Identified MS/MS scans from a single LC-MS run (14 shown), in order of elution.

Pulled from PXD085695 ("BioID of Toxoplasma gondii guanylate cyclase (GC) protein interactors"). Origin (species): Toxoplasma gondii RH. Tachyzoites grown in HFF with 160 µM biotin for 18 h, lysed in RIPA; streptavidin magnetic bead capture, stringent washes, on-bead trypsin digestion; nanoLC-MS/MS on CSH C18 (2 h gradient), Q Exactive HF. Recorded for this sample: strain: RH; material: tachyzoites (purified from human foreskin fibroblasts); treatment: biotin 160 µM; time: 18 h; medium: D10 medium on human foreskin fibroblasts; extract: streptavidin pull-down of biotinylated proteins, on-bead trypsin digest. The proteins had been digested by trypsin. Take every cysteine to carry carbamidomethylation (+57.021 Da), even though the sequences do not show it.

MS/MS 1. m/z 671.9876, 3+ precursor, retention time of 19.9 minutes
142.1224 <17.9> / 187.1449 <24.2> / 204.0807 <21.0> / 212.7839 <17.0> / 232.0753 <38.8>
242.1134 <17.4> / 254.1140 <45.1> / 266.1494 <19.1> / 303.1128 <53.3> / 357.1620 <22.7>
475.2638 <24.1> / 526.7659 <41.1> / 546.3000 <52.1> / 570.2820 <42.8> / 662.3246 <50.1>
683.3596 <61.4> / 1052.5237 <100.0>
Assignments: [(187.14, "a2"), (204.08, "CA-28 internal"), (232.08, "CA internal"), (303.11, "CAA internal"), (357.16, "b3-18"), (475.26, "y5"), (526.77, "y11^2+"), (546.30, "y6"), (570.28, "y12^2+"), (662.32, "y14^2+"), (683.36, "y7"), (1052.52, "y11")]
Suggested sequence: LTCAASSPSSPSNAHAAAASR (0.90)
PTMs: only the fixed ones
Backbone bonds with an ion: 6 of 20
Neutral mass: 2012.941 Da

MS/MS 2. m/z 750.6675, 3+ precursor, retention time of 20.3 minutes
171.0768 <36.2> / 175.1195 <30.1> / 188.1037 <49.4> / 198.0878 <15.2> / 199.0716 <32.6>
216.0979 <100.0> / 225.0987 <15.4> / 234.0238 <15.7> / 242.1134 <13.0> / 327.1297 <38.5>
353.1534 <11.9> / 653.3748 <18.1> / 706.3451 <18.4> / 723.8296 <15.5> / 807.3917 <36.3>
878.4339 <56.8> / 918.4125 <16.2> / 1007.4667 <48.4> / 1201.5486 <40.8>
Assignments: [(175.12, "y1"), (188.10, "a2"), (198.09, "b2-18"), (199.07, "b2-17"), (216.10, "b2"), (327.13, "b3-18"), (353.15, "SAGH internal"), (706.35, "y7"), (723.83, "y15^2+"), (807.39, "y8"), (878.43, "y9"), (1007.47, "y10"), (1201.55, "y12")]
Suggested sequence: NTEASTAESSAGHEATTSNASAR (0.90)
PTMs: none
Backbone bonds with an ion: 8 of 22
Neutral mass: 2248.981 Da

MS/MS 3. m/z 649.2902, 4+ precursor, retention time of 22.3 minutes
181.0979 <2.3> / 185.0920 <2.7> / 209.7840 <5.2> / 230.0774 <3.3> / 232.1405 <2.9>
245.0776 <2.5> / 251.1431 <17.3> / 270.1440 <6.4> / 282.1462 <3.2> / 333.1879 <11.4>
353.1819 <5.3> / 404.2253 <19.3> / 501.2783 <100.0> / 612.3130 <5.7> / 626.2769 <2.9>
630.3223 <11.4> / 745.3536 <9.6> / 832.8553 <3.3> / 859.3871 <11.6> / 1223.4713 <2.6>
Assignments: [(230.08, "ND internal"), (232.14, "y2"), (245.08, "DE internal"), (251.14, "y5^2+"), (270.14, "b3"), (333.19, "y3"), (353.18, "b4-18"), (404.23, "y4"), (501.28, "y5"), (612.31, "y6-18"), (630.32, "y6"), (745.35, "y7"), (832.86, "b16^2+"), (859.39, "y8")]
Suggested sequence: APTTASVDEHTHTSNDANDEPATGR (0.90)
PTMs: none
Backbone bonds with an ion: 9 of 24
Neutral mass: 2593.132 Da

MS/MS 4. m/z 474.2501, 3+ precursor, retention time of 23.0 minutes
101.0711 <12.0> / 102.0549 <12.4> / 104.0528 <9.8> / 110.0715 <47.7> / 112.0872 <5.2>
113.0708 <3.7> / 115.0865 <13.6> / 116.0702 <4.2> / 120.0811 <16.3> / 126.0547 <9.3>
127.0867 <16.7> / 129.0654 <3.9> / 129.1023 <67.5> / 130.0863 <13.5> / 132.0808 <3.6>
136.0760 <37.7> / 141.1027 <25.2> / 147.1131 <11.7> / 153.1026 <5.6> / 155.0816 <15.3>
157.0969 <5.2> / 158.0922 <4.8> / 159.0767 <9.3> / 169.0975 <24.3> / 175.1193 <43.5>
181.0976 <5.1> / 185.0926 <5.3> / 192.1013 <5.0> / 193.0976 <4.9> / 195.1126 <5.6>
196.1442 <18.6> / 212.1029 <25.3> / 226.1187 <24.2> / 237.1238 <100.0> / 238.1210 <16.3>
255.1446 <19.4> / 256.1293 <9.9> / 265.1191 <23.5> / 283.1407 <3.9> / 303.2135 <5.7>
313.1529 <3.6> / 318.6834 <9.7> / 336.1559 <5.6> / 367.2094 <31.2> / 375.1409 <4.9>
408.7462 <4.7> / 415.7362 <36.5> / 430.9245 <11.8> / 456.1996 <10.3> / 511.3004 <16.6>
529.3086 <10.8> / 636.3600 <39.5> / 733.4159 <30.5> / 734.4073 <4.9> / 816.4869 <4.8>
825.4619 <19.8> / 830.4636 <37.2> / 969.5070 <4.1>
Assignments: [(101.07, "imm(Q)"), (110.07, "imm(H)"), (112.09, "imm(R-17)"), (136.08, "imm(Y)"), (141.10, "PA-28 internal"), (157.10, "SP-28 internal"), (158.09, "y1-17"), (159.08, "AS internal"), (169.10, "PA internal"), (175.12, "y1"), (185.09, "SP internal"), (195.11, "PP internal"), (226.12, "PQ internal"), (237.12, "a2"), (238.12, "ASP-18 internal"), (256.13, "ASP internal"), (265.12, "b2"), (318.68, "y5^2+"), (336.16, "b3"), (367.21, "y6^2+"), (415.74, "y7^2+"), (636.36, "y5"), (733.42, "y6"), (830.46, "y7")]
Suggested sequence: TYASPAPPPQHVR (0.99)
PTMs: none
Backbone bonds with an ion: 6 of 12
Neutral mass: 1419.728 Da

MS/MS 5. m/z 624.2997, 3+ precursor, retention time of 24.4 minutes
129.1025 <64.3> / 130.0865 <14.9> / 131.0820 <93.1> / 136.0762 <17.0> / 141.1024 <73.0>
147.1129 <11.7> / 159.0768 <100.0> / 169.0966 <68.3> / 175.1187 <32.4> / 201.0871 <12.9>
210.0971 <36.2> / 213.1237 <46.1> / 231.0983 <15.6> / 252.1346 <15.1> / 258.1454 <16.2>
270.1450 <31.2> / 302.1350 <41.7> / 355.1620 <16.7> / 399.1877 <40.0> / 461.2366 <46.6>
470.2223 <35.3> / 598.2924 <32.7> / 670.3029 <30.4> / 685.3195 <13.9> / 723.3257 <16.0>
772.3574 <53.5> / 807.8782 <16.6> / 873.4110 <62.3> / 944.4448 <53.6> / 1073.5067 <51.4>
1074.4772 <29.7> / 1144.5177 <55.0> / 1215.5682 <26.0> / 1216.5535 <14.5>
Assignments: [(129.10, "y1-18"), (130.09, "y1-17"), (131.08, "a2"), (141.10, "PA-28 internal"), (147.11, "y1"), (159.08, "b2"), (169.10, "PA internal"), (201.09, "EA internal"), (231.10, "TE internal"), (252.13, "PAT-18 internal"), (258.15, "b3"), (270.15, "PAT internal"), (302.14, "ATE internal"), (399.19, "PATE internal"), (461.24, "y4"), (470.22, "PATEA internal"), (598.29, "y5"), (685.32, "y6"), (723.33, "y14^2+"), (772.36, "y7"), (873.41, "y8"), (944.44, "y9"), (1073.51, "y10"), (1144.52, "y11"), (1215.57, "y12")]
Suggested sequence: SAVPATEAAEATSSHGQEK (0.99)
PTMs: none
Backbone bonds with an ion: 13 of 18
Neutral mass: 1869.877 Da

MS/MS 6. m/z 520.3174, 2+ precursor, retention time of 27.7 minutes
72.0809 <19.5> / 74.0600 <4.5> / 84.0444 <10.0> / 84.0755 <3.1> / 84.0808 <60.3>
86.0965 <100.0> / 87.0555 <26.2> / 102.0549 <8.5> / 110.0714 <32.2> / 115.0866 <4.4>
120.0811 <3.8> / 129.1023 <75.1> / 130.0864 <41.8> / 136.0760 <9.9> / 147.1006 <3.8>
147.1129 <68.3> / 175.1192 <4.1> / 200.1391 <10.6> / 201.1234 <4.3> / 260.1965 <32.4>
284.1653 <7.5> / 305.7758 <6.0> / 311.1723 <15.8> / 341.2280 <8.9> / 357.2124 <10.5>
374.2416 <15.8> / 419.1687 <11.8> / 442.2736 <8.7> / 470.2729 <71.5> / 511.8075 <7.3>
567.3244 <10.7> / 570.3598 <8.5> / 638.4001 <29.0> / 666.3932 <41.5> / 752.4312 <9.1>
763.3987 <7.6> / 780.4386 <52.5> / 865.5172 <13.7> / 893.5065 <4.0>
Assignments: [(72.08, "imm(V)"), (84.04, "imm(E-18)"), (84.08, "imm(K-17)"), (86.10, "imm(L/I)"), (87.06, "imm(N)"), (102.05, "imm(E)"), (129.10, "y1-18"), (130.09, "y1-17"), (147.11, "y1"), (260.20, "y2"), (284.17, "b5^2+"), (311.17, "PVN internal"), (341.23, "b3"), (357.21, "y3-17"), (374.24, "y3"), (442.27, "a4"), (470.27, "b4"), (511.81, "prec-17^2+"), (567.32, "b5"), (570.36, "y5"), (638.40, "a6"), (666.39, "b6"), (763.40, "b7-17"), (780.44, "b7"), (865.52, "y8-18"), (893.51, "b8")]
Suggested sequence: RALEPVNLK (0.99)
PTMs: none
Backbone bonds with an ion: 6 of 8
Neutral mass: 1038.620 Da

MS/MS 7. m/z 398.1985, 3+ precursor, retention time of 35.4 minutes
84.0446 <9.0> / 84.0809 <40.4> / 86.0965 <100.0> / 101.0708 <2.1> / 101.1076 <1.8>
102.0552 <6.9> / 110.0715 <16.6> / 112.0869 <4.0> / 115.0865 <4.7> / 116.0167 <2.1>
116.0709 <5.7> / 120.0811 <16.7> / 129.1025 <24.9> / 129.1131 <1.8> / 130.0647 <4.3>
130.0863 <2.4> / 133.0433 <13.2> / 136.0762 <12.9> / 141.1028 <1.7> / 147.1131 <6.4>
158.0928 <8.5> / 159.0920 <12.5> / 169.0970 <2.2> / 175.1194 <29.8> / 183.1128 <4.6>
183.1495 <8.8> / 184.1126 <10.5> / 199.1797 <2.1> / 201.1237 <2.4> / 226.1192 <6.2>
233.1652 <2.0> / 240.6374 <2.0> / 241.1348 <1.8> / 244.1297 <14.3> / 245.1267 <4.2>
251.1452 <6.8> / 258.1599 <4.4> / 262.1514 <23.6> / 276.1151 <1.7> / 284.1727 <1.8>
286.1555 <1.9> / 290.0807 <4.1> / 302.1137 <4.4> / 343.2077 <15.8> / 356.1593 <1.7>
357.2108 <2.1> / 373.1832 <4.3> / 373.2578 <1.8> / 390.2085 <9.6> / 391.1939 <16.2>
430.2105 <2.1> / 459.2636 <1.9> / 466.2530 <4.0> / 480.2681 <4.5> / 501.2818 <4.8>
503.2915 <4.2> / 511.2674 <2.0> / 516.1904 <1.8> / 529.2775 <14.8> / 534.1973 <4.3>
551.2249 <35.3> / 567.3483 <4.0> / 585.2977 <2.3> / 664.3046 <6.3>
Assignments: [(84.04, "imm(E-18)"), (84.08, "imm(K-17)"), (86.10, "imm(L/I)"), (101.11, "a1"), (102.06, "imm(E)"), (112.09, "imm(R-17)"), (129.11, "imm(R)"), (133.04, "imm(C(cam))"), (158.09, "y1-17"), (159.09, "imm(W)"), (175.12, "y1"), (226.12, "b2-18"), (244.13, "b2"), (245.13, "y2-17"), (258.16, "WV-28 internal"), (262.15, "y2"), (276.12, "y4^2+"), (286.16, "WV internal"), (290.08, "CE internal"), (302.11, "DW internal"), (373.18, "y3-18"), (391.19, "y3"), (430.21, "b3"), (501.28, "a4"), (511.27, "b4-18"), (529.28, "b4"), (534.20, "y4-17"), (551.22, "y4"), (664.30, "y5")]
Suggested sequence: KDWVLCESR (0.99)
PTMs: only the fixed ones
Backbone bonds with an ion: 7 of 8
Neutral mass: 1191.574 Da

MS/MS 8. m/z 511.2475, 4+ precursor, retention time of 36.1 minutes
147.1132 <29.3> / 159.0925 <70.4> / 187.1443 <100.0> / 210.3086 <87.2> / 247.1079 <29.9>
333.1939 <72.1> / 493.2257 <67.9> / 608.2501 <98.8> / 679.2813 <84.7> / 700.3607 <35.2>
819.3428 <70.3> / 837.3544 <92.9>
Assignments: [(147.11, "y1"), (159.09, "imm(W)"), (333.19, "y2"), (493.23, "y3"), (608.25, "y4"), (679.28, "y5"), (700.36, "b6"), (819.34, "y7-18"), (837.35, "y7")]
Suggested sequence: KKGEQEIQYTGTADCWK (0.90)
PTMs: only the fixed ones
Backbone bonds with an ion: 7 of 16
Neutral mass: 2040.961 Da

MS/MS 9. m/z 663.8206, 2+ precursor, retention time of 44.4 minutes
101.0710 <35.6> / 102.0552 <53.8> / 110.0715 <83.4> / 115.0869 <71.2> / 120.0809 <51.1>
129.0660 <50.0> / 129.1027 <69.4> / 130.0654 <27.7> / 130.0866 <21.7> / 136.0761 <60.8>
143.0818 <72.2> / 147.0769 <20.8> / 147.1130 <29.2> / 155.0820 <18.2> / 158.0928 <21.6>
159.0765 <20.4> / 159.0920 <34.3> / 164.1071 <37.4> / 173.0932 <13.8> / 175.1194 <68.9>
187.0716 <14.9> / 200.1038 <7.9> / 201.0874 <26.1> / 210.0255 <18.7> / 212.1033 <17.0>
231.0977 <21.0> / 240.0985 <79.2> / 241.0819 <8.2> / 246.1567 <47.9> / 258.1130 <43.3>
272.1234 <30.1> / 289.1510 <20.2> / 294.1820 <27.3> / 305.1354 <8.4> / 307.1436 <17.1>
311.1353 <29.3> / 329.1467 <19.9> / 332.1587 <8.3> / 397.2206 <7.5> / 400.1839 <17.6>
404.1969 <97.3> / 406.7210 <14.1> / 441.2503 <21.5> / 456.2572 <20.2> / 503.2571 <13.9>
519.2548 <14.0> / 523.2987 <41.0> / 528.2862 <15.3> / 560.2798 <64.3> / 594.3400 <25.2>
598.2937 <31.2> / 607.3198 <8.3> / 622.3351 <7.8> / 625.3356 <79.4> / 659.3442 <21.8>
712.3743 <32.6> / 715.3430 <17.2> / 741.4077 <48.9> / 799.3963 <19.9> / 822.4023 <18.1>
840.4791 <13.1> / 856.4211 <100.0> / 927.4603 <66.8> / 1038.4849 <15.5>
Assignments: [(101.07, "imm(Q)"), (102.06, "imm(E)"), (115.09, "a2"), (120.08, "imm(F)"), (129.10, "y1-18"), (130.09, "y1-17"), (143.08, "b2"), (147.11, "y1"), (272.12, "b3"), (294.18, "y2"), (311.14, "AEQ-18 internal"), (329.15, "AEQ internal"), (332.16, "PSF internal"), (400.18, "b4"), (441.25, "y3"), (519.25, "y10-18^2+"), (528.29, "y4"), (607.32, "y5-18"), (625.34, "y5"), (712.37, "y6"), (799.40, "y7"), (856.42, "y8"), (927.46, "y9"), (1038.48, "y10-17")]
Suggested sequence: AAEQAGSSPSFFK (0.99)
PTMs: none
Backbone bonds with an ion: 11 of 12
Neutral mass: 1325.627 Da

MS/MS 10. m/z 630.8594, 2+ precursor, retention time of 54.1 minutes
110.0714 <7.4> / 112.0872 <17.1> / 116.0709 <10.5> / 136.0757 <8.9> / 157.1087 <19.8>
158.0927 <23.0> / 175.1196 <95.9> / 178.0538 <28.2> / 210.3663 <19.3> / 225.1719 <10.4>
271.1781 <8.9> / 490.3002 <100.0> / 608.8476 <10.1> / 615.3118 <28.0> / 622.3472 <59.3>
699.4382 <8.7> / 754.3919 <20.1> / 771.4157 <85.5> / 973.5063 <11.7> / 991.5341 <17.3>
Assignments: [(112.09, "imm(R-17)"), (157.11, "y1-18"), (158.09, "y1-17"), (175.12, "y1"), (271.18, "y2-17"), (490.30, "y4"), (622.35, "prec-17^2+"), (754.39, "b6-17"), (771.42, "b6"), (973.51, "b8"), (991.53, "y8")]
Suggested sequence: RLLLCDTTLR (0.90)
PTMs: only the fixed ones
Backbone bonds with an ion: 4 of 9
Neutral mass: 1259.704 Da

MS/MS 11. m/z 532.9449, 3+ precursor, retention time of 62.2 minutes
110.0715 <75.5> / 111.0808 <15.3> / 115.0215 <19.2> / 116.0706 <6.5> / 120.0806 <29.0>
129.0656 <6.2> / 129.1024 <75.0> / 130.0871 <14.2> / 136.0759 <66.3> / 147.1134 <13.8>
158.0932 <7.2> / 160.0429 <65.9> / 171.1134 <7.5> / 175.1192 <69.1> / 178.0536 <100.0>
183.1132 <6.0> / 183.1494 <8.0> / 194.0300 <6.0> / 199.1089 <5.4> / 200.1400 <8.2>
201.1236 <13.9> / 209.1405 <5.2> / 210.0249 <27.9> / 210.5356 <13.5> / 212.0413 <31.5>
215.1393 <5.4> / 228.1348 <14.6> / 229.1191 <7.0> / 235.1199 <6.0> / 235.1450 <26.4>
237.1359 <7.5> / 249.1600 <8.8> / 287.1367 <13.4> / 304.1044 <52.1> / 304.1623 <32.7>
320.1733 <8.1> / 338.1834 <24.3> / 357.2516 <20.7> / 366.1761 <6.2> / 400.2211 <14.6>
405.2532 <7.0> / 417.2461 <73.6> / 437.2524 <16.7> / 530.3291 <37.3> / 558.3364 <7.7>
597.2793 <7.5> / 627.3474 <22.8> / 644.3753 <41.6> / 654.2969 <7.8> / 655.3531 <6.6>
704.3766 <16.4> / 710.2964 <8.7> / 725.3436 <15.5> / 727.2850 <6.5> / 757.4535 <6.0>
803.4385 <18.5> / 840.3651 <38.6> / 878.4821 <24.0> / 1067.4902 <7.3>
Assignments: [(110.07, "imm(H)"), (129.07, "GA internal"), (158.09, "y1-17"), (175.12, "y1"), (183.11, "b2-18"), (200.14, "LN-28 internal"), (201.12, "b2"), (209.14, "HV-28 internal"), (228.13, "LN internal"), (229.12, "DL internal"), (237.14, "HV internal"), (287.14, "y2-17"), (304.16, "y2"), (320.17, "b3-18"), (338.18, "b3"), (400.22, "y3-17"), (417.25, "y3"), (437.25, "b4"), (530.33, "y4"), (597.28, "b5"), (627.35, "y5-17"), (644.38, "y5"), (654.30, "b6"), (725.34, "b7"), (757.45, "y6"), (840.37, "b8"), (1067.49, "b10")]
Suggested sequence: LSHVCGADLNILER (0.99)
PTMs: only the fixed ones
Backbone bonds with an ion: 12 of 13
Neutral mass: 1595.813 Da

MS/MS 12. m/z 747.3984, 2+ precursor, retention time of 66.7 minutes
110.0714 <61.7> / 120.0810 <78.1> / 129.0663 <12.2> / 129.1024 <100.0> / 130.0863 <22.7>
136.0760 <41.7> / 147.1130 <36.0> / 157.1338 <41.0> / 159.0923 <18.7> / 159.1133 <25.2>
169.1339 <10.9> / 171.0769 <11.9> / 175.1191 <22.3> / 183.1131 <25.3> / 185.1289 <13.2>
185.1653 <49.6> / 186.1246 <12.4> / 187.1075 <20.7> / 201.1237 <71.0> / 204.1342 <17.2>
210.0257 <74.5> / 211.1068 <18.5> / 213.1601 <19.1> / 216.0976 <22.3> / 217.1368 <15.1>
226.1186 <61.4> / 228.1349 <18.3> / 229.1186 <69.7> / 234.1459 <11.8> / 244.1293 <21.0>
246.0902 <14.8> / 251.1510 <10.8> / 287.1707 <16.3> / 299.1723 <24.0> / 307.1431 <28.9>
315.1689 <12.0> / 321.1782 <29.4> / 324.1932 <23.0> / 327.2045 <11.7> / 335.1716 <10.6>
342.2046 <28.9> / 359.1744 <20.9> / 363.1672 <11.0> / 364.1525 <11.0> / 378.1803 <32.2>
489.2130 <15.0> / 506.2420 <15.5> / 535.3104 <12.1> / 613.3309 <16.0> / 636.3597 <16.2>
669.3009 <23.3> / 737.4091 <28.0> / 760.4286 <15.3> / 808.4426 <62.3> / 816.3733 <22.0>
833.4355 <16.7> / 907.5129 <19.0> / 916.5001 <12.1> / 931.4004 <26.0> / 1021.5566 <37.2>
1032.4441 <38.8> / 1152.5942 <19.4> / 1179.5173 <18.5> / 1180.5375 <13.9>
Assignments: [(129.10, "y1-18"), (130.09, "y1-17"), (147.11, "y1"), (201.12, "a2"), (211.11, "b2-18"), (229.12, "b2"), (234.15, "y2"), (321.18, "y3"), (324.19, "b3-18"), (342.20, "b3"), (359.17, "LMN internal"), (535.31, "y5"), (636.36, "y6"), (737.41, "y7"), (808.44, "y8"), (907.51, "y9"), (1021.56, "y10"), (1152.59, "y11")]
Suggested sequence: EVLMNVATTTISSK (0.99)
PTMs: none
Backbone bonds with an ion: 11 of 13
Neutral mass: 1492.782 Da
Further peaks fit a co-eluting peptide: VSGAFTDFYQACK/2 at m/z 747.34, with b2 187.11, b3 244.13, y2 307.14, b4 315.17, y3 378.18, y4 506.24, y5 669.30, y6 816.37, y7 931.40, y8 1032.44, y9 1179.52

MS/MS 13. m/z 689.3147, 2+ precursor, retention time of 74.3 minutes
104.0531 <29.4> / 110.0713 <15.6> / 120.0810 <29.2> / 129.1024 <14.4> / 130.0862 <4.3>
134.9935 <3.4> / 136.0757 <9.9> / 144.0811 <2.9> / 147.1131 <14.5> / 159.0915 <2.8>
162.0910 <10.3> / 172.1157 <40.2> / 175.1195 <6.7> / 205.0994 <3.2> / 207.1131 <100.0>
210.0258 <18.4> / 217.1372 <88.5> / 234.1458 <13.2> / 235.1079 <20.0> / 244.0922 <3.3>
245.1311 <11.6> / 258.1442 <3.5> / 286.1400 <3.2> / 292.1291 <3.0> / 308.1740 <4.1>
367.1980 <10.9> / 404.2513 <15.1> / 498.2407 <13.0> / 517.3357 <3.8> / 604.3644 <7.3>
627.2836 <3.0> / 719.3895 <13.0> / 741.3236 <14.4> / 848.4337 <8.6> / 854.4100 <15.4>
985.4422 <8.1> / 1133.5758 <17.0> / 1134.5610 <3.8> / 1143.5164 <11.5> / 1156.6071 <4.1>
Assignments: [(104.05, "imm(M)"), (120.08, "imm(F)"), (129.10, "y1-18"), (130.09, "y1-17"), (136.08, "imm(Y)"), (147.11, "y1"), (205.10, "FG internal"), (207.11, "a2"), (235.11, "b2"), (244.09, "NE internal"), (292.13, "b3"), (367.20, "y3"), (498.24, "y4"), (627.28, "y5"), (741.32, "y6"), (854.41, "y7"), (985.44, "y8"), (1143.52, "y10")]
Suggested sequence: SFGTMINEMGYK (0.99)
PTMs: none
Backbone bonds with an ion: 9 of 11
Neutral mass: 1376.615 Da
Further peaks fit a co-eluting peptide: MLNGLEDSIGLSK/2 at m/z 688.86, with y2 234.15, b2 245.13, y4 404.25, y5 517.34, y6 604.36, y7 719.39, y8 848.43

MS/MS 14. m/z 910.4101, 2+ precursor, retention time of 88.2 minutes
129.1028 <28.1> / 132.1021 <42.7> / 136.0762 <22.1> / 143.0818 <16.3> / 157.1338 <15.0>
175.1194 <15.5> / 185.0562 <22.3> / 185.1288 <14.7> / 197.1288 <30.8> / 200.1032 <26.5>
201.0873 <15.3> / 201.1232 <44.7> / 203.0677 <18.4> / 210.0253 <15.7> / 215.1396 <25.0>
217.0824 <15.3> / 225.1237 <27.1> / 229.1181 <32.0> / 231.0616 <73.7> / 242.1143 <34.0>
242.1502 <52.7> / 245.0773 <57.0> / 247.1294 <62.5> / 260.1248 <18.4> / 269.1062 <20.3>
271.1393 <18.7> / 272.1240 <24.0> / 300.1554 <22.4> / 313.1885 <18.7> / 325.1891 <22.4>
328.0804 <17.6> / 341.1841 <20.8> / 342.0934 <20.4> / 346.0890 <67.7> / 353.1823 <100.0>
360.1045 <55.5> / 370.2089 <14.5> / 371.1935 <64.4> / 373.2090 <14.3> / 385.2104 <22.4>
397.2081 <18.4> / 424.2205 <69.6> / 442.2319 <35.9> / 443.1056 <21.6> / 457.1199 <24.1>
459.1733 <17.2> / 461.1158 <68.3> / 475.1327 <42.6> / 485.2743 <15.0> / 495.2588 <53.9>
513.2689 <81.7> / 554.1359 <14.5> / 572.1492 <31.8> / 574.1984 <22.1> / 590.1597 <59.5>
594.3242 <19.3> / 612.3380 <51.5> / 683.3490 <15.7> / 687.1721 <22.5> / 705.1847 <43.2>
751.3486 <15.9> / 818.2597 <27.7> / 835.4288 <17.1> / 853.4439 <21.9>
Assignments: [(132.10, "y1"), (215.14, "a2"), (225.12, "b2-18"), (229.12, "y2-18"), (242.11, "STA-18 internal"), (242.15, "AAV internal"), (247.13, "y2"), (260.12, "STA internal"), (271.14, "QAA internal"), (300.16, "AID internal"), (313.19, "LQA internal"), (342.09, "DDE-18 internal"), (346.09, "DDD internal"), (353.18, "b3-18"), (360.10, "DDE internal"), (370.21, "QAAV internal"), (371.19, "b3"), (373.21, "STAI internal"), (424.22, "b4-18"), (442.23, "b4"), (459.17, "IDDD internal"), (461.12, "DDDD internal"), (475.13, "DDDE internal"), (485.27, "a5"), (495.26, "b5-18"), (513.27, "b5"), (594.32, "b6-18"), (612.34, "b6"), (853.44, "b9-18")]
Suggested sequence: ELQAAVSTAIDDDDEDL (0.90)
PTMs: none
Backbone bonds with an ion: 6 of 16
Neutral mass: 1818.806 Da